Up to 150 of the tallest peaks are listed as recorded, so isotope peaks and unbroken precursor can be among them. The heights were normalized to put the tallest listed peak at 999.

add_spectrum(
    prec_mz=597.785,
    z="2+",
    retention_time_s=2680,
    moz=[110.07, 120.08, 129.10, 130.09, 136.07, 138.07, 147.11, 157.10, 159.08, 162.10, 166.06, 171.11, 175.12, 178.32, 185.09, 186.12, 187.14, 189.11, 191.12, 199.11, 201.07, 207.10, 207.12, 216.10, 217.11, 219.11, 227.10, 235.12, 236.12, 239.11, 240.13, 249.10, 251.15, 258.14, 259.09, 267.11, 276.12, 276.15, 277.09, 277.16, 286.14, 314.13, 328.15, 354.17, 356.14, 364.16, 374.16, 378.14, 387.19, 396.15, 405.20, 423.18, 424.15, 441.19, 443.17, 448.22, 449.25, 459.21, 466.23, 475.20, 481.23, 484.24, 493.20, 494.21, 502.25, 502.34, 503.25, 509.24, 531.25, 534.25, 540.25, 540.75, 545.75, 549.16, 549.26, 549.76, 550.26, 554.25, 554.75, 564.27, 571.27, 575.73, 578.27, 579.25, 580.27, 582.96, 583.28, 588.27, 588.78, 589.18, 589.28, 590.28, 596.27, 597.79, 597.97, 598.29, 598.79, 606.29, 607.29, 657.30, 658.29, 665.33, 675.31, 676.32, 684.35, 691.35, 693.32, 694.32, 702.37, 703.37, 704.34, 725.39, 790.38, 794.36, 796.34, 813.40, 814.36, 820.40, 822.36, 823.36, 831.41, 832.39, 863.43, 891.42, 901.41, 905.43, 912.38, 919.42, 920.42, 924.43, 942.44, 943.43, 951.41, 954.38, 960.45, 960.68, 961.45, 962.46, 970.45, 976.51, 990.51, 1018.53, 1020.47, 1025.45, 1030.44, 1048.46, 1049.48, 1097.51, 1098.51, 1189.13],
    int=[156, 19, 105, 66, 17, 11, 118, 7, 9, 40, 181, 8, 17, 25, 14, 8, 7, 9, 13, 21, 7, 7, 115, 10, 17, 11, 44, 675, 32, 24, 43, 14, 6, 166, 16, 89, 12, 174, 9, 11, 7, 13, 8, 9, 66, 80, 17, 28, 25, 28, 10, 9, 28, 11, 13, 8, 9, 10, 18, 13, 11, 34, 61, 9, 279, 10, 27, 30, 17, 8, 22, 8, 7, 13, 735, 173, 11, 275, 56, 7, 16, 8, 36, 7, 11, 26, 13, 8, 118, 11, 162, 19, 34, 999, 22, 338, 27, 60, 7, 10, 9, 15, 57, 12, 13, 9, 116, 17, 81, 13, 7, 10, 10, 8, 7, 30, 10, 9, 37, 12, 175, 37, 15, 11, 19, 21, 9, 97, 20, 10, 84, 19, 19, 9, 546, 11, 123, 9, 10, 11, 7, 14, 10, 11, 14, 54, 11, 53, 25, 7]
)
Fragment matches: [(110.07, "H immonium"), (129.10, "y1-H2O+"), (130.09, "y1-NH3+"), (147.11, "y1+"), (157.10, "internal SP-CO"), (185.09, "internal SP"), (199.11, "internal PE-CO"), (207.12, "a2+"), (217.11, "b2-H2O+"), (227.10, "internal PE"), (235.12, "b2+"), (236.12, "b2+ isotope"), (239.11, "internal HE-CO"), (249.10, "internal HE-H2O"), (258.14, "y2-H2O+"), (259.09, "internal EE"), (267.11, "internal HE"), (276.15, "y2+"), (277.16, "y2+ isotope"), (286.14, "y5-H2O++"), (314.13, "internal SPE"), (356.14, "internal PEE"), (364.16, "b3+"), (378.14, "internal HEE-H2O"), (387.19, "y3-H2O+"), (396.15, "internal HEE"), (405.20, "y3+"), (443.17, "internal SPEE"), (459.21, "internal EELS"), (475.20, "b4-H2O+"), (484.24, "y4-H2O+"), (493.20, "b4+"), (494.21, "b4+ isotope"), (502.25, "y4+"), (503.25, "y4+ isotope"), (509.24, "internal HEEL"), (540.25, "y9-H2O++"), (540.75, "y9-NH3++"), (549.26, "y9++"), (549.76, "y9++ isotope"), (550.26, "y9++ 2nd isotope"), (571.27, "y5-H2O+"), (588.78, "precursor-H2O++"), (589.28, "y5+"), (590.28, "y5+ isotope"), (597.79, "precursor++"), (598.29, "precursor++ isotope"), (598.79, "precursor++ 2nd isotope"), (606.29, "b5+"), (607.29, "b5+ isotope"), (665.33, "a6+"), (675.31, "b6-H2O+"), (676.32, "b6-H2O+ isotope"), (684.35, "y6-H2O+"), (693.32, "b6+"), (694.32, "b6+ isotope"), (702.37, "y6+"), (703.37, "y6+ isotope"), (813.40, "y7-H2O+"), (831.41, "y7+"), (891.42, "a8+"), (901.41, "b8-H2O+"), (919.42, "b8+"), (920.42, "b8+ isotope"), (942.44, "y8-H2O+"), (960.45, "y8+"), (961.45, "y8+ isotope"), (962.46, "y8+ 2nd isotope"), (1020.47, "a9+"), (1030.44, "b9-H2O+"), (1048.46, "b9+"), (1097.51, "y9+"), (1098.51, "y9+ isotope")]
Rank 1: PHEELSPEEK
Probability correct: 0.99
Could also be: none found
Theoretical neutral mass: 1193.5564 Da
Matched intensity: 82%
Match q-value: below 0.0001

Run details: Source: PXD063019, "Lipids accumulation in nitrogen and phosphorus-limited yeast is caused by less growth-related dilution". The study's record names Yarrowia lipolytica and Rhodotorula toruloides. Conditions of this sample: strain: IFO0880; material: cells; method: label-free data-dependent acquisition, Orbitrap Fusion Lumos. Proteolysis was carried out with trypsin. Fragmentation technique: HCD.